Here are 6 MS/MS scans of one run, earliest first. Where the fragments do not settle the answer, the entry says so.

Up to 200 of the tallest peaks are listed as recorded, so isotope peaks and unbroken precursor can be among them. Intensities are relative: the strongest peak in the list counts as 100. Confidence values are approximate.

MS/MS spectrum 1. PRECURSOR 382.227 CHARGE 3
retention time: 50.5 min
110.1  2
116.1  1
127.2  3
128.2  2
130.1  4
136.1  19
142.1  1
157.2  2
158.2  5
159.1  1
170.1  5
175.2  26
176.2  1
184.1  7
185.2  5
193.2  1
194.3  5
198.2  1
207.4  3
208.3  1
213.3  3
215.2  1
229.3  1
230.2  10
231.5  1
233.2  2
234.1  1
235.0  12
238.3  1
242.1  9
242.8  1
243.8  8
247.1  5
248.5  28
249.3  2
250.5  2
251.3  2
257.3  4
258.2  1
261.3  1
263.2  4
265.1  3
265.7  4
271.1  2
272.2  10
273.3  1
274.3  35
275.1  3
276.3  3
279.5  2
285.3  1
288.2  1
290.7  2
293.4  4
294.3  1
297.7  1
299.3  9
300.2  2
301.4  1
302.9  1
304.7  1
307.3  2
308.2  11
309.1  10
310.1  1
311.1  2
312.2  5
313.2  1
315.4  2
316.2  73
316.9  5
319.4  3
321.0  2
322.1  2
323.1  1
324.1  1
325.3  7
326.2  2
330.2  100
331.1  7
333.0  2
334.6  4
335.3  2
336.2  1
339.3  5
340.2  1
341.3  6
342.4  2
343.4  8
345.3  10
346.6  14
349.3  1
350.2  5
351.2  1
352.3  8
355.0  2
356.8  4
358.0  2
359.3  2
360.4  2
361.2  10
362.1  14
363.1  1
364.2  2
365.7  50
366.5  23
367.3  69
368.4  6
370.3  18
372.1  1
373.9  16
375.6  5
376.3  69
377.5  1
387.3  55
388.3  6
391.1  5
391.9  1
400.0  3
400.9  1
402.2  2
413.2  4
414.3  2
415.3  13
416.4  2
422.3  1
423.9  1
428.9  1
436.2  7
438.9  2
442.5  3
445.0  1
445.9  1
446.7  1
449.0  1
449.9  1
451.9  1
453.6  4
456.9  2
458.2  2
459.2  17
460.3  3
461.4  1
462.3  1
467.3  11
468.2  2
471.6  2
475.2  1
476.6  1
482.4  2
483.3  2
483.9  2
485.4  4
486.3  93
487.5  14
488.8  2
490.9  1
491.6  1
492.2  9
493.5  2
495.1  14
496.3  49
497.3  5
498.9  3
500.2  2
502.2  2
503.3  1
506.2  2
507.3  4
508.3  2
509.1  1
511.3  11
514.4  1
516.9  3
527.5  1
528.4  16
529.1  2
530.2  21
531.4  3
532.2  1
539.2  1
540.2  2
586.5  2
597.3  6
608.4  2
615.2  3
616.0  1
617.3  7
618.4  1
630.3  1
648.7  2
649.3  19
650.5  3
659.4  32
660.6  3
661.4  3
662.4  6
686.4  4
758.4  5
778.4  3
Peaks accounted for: y1 175.2, y2 274.3, y3 387.3, y4 486.3, y4++ 243.8, y5 649.3, y6 778.4, b1 367.3, b2 496.3, b3 659.4, b3++ 330.2, b4 758.4, y3-NH3 370.3, a1 339.3, precursor-H2O+++ 376.3, Y immonium 136.1, b1 isotope 368.4, y3 isotope 388.3, y4 isotope 487.5, b2 isotope 497.3, y5 isotope 650.5
Proposed peptides:
- (tmt)-HEYVLVR: 99%
Source protein: Uncharacterized protein (PAPYR_6373, A0ABQ8UFF5) | Protein's organism: Paratrimastix pyriformis

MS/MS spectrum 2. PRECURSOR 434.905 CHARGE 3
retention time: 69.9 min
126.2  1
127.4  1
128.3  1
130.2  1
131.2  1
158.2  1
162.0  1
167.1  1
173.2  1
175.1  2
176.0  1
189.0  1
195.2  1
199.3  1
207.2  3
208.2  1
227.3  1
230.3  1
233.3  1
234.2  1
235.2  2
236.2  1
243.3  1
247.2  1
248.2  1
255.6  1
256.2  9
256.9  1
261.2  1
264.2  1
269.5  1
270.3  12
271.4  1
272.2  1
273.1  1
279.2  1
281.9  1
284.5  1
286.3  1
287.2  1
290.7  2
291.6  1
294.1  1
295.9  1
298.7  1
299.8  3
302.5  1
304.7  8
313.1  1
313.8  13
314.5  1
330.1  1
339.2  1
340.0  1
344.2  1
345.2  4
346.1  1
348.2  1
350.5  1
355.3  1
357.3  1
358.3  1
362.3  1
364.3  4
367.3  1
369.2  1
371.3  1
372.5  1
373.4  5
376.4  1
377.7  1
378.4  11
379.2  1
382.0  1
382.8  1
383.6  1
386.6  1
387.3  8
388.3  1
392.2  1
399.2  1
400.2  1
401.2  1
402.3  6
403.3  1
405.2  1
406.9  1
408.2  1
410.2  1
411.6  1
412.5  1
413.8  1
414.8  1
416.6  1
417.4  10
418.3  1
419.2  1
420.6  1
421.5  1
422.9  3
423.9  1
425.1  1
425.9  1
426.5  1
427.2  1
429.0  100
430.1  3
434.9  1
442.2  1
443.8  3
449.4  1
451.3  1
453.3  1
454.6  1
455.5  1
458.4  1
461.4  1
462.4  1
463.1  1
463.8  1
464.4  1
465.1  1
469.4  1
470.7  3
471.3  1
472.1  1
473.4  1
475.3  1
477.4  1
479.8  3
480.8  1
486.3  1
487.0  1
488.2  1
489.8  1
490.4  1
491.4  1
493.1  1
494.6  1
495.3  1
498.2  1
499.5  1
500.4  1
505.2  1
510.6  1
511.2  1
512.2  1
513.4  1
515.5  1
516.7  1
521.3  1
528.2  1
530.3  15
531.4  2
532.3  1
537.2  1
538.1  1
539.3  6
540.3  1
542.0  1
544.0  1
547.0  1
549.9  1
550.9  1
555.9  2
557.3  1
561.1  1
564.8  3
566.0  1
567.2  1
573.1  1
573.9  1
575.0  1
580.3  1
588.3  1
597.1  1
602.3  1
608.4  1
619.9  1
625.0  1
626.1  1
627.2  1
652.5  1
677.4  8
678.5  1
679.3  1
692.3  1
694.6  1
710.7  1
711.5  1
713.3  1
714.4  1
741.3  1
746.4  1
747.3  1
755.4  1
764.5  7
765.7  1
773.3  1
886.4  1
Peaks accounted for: y1 175.1, y3 417.4, y4 530.3, y5 677.4, y6 764.5, y8++ 479.8, b1 345.2, b2 402.3, b3 539.3, b3++ 270.3, b4++ 313.8, b5++ 387.3, b6++ 443.8, b8++ 564.8, b4-H2O++ 304.7, b5-H2O++ 378.4, b8-H2O++ 555.9, precursor-H2O+++ 429.0, b2 isotope 403.3, y3 isotope 418.3, y4 isotope 531.4, b3 isotope 540.3, y5 isotope 678.5
Proposed peptides:
- (tmt)-DGHSFLIER: 99%
Source protein: Ribosomal protein L28 (PAPYR_7201, A0ABQ8UG46) | Protein's organism: Paratrimastix pyriformis

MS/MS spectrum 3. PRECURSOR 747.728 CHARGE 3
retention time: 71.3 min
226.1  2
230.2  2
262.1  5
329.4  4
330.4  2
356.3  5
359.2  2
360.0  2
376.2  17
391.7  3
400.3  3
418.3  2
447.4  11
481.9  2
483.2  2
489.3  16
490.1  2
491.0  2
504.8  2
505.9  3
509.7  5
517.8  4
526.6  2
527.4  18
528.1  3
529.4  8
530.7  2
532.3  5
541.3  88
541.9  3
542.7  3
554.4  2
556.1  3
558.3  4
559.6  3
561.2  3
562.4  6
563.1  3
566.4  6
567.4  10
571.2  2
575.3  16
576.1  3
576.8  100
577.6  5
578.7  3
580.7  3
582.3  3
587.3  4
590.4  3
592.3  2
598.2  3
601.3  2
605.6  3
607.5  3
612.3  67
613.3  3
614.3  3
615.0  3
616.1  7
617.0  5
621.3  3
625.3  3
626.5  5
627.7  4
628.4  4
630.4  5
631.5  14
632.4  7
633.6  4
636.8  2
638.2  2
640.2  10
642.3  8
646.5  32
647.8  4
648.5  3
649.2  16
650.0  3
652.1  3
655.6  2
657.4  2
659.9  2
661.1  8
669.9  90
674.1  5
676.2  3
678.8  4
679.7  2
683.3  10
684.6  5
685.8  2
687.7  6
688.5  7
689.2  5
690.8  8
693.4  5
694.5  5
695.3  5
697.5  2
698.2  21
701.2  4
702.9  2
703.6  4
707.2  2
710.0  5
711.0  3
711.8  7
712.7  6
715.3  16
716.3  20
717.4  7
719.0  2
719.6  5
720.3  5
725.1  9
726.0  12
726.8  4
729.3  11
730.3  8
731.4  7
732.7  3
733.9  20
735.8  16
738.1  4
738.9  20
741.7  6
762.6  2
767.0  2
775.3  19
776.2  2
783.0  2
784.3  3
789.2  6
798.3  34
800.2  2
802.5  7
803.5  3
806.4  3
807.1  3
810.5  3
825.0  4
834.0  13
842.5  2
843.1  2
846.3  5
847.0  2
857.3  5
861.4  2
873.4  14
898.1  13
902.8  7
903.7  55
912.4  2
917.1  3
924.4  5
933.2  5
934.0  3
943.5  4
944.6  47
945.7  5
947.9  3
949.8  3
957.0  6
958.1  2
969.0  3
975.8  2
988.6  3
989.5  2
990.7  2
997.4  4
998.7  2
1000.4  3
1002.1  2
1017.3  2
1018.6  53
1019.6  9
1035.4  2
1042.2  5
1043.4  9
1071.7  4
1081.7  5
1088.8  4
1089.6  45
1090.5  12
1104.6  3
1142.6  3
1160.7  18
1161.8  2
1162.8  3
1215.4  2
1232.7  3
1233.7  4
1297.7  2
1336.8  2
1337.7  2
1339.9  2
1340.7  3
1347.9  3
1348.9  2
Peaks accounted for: y1 376.2, y2 447.4, y3 575.3, y4 646.5, y5 775.3, y7 903.7, y8 1018.6, y9 1089.6, y10 1160.7, y11 1297.7, y11++ 649.2, b2 400.3, b3 529.4, b4 642.3, b5 802.5, b6 873.4, b7 944.6, b8++ 541.3, b9++ 576.8, b10++ 612.3, b11++ 669.9, b12++ 698.2, b13++ 733.9, b14++ 798.3, b15++ 834.0, b16++ 898.1, b11-H2O++ 661.1, b13-H2O++ 725.1, y5 isotope 776.2, b5 isotope 803.5, b7 isotope 945.7, y8 isotope 1019.6, y9 isotope 1090.5, y10 isotope 1161.8
Proposed peptides:
- (tmt)-VAELC(cam)AAHAADGAEAQAK(tmt): 99%
Source protein: arginine--tRNA ligase (PAPYR_3916, A0ABQ8UKX4) | Protein's organism: Paratrimastix pyriformis

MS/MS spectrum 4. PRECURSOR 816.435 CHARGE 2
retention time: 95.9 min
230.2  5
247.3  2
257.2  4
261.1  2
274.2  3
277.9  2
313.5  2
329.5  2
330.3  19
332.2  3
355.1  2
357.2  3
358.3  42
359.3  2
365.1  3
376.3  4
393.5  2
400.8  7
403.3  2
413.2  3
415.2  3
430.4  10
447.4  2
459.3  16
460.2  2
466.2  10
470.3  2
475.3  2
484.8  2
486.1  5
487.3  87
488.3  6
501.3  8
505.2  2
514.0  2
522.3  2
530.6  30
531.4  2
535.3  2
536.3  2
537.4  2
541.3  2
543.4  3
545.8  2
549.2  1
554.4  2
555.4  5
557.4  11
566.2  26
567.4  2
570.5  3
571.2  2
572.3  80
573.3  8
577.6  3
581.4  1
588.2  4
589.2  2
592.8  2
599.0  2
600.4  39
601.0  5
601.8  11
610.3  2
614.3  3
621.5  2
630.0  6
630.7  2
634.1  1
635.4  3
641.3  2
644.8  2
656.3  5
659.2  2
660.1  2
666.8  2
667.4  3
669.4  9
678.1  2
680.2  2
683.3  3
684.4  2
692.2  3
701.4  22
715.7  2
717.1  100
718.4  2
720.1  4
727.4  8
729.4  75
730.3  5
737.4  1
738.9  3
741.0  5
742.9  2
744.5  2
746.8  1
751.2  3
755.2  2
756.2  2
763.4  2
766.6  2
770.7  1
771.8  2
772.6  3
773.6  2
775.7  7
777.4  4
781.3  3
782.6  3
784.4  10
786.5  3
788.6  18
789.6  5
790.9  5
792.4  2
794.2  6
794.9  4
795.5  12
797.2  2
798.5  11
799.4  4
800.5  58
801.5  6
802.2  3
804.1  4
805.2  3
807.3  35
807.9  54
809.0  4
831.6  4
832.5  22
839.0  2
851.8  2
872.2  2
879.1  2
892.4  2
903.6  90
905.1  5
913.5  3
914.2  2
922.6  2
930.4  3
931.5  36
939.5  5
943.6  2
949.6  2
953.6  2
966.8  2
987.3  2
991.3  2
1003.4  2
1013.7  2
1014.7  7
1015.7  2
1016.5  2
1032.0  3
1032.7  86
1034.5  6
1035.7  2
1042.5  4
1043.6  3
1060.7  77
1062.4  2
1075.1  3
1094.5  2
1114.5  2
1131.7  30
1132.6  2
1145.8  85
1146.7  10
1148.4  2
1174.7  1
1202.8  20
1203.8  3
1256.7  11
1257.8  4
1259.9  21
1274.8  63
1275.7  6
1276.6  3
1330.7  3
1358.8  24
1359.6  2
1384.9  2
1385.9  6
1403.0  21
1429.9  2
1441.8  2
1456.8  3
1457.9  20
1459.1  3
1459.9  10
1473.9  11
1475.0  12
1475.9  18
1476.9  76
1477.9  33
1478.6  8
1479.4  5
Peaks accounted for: y2 274.2, y4 430.4, y5 501.3, y6 572.3, y7 701.4, y8 832.5, y9 903.6, y10 1032.7, y11 1145.8, y12 1274.8, b1 358.3, b2 487.3, b3 600.4, b4 729.4, b5 800.5, b6 931.5, b7 1060.7, b8 1131.7, b9 1202.8, b10 1259.9, b11 1358.8, b12 1457.9, y2-NH3 257.2, y6-NH3 555.4, y12-H2O 1256.7, b6-H2O 913.5, b7-H2O 1042.5, a1 330.3, a2 459.3, precursor-H2O++ 807.3, b1 isotope 359.3, b2 isotope 488.3, y6 isotope 573.3, b4 isotope 730.3, b5 isotope 801.5, b8 isotope 1132.6, y11 isotope 1146.7, b9 isotope 1203.8, y12-H2O isotope 1257.8, y12 isotope 1275.7, b11 isotope 1359.6, b12 isotope 1459.1
Proposed peptides:
- (tmt)-QEIEAMEAAGVVR: 99%
Source protein: Pre-mRNA-splicing factor cef-1 (PAPYR_7033, A0ABQ8UDV5) | Protein's organism: Paratrimastix pyriformis

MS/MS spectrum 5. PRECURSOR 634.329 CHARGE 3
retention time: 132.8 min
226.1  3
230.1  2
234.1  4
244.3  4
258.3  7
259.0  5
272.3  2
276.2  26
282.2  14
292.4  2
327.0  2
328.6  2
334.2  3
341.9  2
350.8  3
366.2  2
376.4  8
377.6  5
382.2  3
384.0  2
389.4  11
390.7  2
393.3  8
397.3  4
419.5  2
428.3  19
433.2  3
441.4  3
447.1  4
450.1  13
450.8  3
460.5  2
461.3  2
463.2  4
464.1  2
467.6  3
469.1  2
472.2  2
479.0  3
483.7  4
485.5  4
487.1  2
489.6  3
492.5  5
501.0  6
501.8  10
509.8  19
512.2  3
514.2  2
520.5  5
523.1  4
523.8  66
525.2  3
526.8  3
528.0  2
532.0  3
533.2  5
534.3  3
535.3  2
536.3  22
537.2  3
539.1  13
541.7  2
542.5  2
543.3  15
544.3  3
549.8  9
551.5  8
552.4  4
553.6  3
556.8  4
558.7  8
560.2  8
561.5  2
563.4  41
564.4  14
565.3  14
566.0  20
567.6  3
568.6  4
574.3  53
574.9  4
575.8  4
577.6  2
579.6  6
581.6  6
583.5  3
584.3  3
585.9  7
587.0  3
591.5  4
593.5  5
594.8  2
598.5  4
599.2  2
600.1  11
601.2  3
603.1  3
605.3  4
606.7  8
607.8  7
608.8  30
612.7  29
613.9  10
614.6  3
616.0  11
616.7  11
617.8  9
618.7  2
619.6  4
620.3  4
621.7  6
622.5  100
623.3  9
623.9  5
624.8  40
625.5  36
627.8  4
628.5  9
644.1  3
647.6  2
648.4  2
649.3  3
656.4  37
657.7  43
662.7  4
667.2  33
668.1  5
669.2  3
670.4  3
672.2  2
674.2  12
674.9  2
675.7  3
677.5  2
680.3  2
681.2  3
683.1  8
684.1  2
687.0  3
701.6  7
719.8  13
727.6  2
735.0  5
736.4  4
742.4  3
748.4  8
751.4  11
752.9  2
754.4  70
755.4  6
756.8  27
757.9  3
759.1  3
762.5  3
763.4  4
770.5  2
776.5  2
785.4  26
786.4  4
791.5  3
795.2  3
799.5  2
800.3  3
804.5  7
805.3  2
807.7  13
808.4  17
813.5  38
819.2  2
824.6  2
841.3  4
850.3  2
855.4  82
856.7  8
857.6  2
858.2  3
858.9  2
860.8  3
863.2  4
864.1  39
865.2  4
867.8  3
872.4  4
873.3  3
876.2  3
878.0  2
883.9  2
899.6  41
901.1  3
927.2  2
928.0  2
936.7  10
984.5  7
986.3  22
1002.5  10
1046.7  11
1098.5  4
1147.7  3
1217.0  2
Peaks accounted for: y2 276.2, y3 389.4, y4 536.3, y5 667.2, y6 754.4, y7 855.4, y7++ 428.3, y8 1002.5, y8++ 501.8, y9++ 558.7, b3 543.3, b4 656.4, b5 785.4, b6 899.6, b7 1046.7, b7++ 523.8, b8 1147.7, b8++ 574.3, b11++ 756.8, b12++ 813.5, b13++ 864.1, y9-H2O++ 549.8, b9-H2O++ 608.8, y4 isotope 537.2, b3 isotope 544.3, y5 isotope 668.1, y6 isotope 755.4, b5 isotope 786.4
Proposed peptides:
- (tmt)-IEAIENFTSMM(ox)ITR: 80%
- (tmt)-IEAIENFTSM(ox)MITR: 15%
These differ only in where the modification sits.

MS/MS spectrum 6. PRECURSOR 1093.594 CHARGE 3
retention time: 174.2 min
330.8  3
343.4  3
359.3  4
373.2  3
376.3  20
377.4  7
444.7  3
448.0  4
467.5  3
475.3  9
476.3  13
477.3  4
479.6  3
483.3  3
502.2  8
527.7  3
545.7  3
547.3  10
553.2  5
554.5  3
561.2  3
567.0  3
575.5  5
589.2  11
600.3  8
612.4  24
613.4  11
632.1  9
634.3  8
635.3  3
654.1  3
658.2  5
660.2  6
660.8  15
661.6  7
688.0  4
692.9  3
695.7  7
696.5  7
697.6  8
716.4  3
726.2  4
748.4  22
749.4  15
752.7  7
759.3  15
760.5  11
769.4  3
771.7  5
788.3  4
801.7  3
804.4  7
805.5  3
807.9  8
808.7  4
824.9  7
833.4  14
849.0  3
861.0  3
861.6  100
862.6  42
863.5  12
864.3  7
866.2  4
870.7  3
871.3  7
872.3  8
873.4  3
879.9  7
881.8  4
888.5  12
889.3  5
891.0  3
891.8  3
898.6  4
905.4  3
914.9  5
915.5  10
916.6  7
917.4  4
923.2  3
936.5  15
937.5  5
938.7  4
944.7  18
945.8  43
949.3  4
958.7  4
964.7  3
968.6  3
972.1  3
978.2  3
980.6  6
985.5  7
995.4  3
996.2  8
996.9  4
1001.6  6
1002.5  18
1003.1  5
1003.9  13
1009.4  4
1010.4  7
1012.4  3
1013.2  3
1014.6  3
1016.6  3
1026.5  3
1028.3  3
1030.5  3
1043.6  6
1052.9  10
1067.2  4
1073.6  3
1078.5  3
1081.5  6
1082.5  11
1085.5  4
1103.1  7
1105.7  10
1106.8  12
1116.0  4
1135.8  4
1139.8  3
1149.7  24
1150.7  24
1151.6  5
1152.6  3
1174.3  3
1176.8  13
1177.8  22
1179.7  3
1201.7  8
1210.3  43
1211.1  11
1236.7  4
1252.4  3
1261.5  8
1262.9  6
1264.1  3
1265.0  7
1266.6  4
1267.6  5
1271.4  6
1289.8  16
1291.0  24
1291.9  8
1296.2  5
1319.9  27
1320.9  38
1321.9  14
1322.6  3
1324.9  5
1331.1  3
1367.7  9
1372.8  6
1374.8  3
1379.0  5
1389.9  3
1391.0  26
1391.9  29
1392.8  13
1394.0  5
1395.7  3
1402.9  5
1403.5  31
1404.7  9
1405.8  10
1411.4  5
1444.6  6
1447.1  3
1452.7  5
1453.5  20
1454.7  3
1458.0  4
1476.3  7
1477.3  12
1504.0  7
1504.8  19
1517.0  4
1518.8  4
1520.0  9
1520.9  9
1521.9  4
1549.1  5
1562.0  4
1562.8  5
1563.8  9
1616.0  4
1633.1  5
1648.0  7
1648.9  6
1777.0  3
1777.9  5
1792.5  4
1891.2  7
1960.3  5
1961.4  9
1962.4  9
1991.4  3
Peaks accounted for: y1 376.3, y2 475.3, y3 612.4, y4 759.3, y5 888.5, y6 1002.5, y7 1149.7, y8 1262.9, y8++ 632.1, y9 1319.9, y10 1391.0, y11 1504.0, b2 476.3, b3 547.3, b4 634.3, b5 748.4, b6 861.6, b7 958.7, b8 1105.7, b9 1176.8, b10 1289.8, b11 1403.5, b12 1518.8, b13 1648.0, y1 isotope 377.4, b2 isotope 477.3, y3 isotope 613.4, b4 isotope 635.3, b6 isotope 862.6, y5 isotope 889.3, y10 isotope 1391.9, b11 isotope 1404.7, b13 isotope 1648.9
Proposed peptides:
- (tmt)-VFASNLPFALNDEQLAGLFNEFHVK(tmt): 99%
Source protein: Single-stranded TG1-3 DNA-binding protein (PAPYR_3937, A0ABQ8UKZ5) | Protein's organism: Paratrimastix pyriformis

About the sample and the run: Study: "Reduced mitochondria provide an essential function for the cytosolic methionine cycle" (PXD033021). In terms of species, the sample is from Paratrimastix pyriformis. Sample details: material: cells; tmt channels: differential centrifugation subcellular fractions (LOPIT). Protease used: trypsin. Setup: Orbitrap Fusion, CID. Fragment m/z values are accurate only to about 0.5.